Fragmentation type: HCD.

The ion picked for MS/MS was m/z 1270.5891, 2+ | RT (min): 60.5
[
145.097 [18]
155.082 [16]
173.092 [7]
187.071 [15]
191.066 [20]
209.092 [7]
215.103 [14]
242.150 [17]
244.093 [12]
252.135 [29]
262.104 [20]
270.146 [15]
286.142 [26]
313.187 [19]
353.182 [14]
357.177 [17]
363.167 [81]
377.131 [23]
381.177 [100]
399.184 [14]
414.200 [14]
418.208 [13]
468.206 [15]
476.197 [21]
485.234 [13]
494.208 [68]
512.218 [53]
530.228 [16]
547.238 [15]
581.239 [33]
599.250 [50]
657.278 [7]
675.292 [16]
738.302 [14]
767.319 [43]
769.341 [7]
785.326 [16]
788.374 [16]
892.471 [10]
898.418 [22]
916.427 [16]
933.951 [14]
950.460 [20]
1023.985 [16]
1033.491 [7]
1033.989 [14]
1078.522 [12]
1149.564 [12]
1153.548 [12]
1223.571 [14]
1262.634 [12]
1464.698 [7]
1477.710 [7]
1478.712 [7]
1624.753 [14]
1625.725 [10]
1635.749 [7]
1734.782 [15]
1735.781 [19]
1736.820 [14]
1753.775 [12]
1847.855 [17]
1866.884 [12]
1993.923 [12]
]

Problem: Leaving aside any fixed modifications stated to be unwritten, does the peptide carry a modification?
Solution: No, none to report.

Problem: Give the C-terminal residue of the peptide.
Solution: It is aspartate (D).

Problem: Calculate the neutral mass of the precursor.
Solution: First m/z − 1.00728, then × 2: 2539.164 Da.

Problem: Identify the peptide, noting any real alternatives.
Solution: EPATMSWLEENVHEVLQAVDAGD
ID confidence: confident, 99%
Lower-ranked matches: n/a

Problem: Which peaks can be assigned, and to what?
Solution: int(AT-28) = 145.097, int(AT-18) = 155.082, int(AT) = 173.092, int(DA) = 187.071, y2 = 191.066, b2-18 = 209.092, int(VD) = 215.103, int(LQ) = 242.150, y3-18 = 244.093, y3 = 262.104, a3 = 270.146, int(AVD) = 286.142, int(LQA) = 313.187, int(AVDA) = 357.177, y4 = 377.131, b4-18 = 381.177, b4 = 399.184, int(QAVD) = 414.200, y5 = 476.197, b5-18 = 512.218, b5 = 530.228, y6 = 547.238, b6-18 = 599.250, y7-18 = 657.278, y7 = 675.292, b7-18 = 785.326, y8 = 788.374, b8-18 = 898.418, b8 = 916.427, b18-18^2 = 1023.985, y11 = 1153.548, y14-18 = 1477.710, y14-18+i = 1478.712, y15 = 1624.753, b15-18 = 1734.782, b15-17 = 1735.781, b16-18 = 1847.855, b17 = 1993.923

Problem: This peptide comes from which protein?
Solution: Ribosome quality control complex subunit TCF25 (TCF25, Q9BQ70), residues 512 to 534.

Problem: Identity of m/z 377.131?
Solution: At m/z 377.131: y4, corresponding to the last 4 residues (DAGD), charge 1+.

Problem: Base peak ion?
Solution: m/z 381.177 is due to b4-18, that is, the first 4 residues (EPAT), charge 1+ after loss of water.

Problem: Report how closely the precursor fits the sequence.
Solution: The error is +3.9 ppm relative to the theoretical m/z of 1270.5841.